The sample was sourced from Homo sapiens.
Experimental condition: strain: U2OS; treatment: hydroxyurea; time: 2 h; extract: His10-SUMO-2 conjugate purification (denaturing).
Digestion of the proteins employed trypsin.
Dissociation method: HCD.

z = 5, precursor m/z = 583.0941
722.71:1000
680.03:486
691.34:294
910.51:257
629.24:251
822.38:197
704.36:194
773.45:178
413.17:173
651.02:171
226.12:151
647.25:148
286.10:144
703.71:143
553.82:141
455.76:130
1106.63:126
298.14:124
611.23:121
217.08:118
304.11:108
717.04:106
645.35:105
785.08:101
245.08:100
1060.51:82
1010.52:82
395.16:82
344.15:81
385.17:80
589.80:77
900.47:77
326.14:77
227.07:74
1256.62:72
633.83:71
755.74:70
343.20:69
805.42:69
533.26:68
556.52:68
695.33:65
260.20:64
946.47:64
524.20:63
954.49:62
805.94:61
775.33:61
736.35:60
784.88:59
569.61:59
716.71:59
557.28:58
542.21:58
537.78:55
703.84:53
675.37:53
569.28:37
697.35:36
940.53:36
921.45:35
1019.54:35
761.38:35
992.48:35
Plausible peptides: {"EDVSESVGASGQRPVFC(cam)PVHKQEQLK": "confident, 99%"}
Calculated mass: 2910.4294 Da
Error: +1.6 ppm
Matched intensity: 61%
Bond coverage: 15 of 25
Measured neutral mass: 2910.434 Da
Residues whose order the peaks leave open: S4-S6, G11-R13, P14-F16, P18-V19, Q22-Q24, L25-K26
Annotated peaks:
217.08 → a2
227.07 → b2-18
245.08 → b2
260.20 → y2
286.10 → int SES-18
304.11 → int SES
326.14 → b3-18
344.15 → b3
413.17 → b4-18
455.76 → y7^2
542.21 → b5-18
553.82 → y9^2
557.28 → y25^5
629.24 → b6-18
633.83 → y10^2
645.35 → y5
647.25 → b6
651.02 → y16^3
680.03 → y17^3
703.71 → y18^3
722.71 → y19^3
755.74 → y20^3
773.45 → y6
805.42 → y13^2
910.51 → y7
992.48 → b19-18^2
1010.52 → y17-18^2
1019.54 → y17^2
1106.63 → y9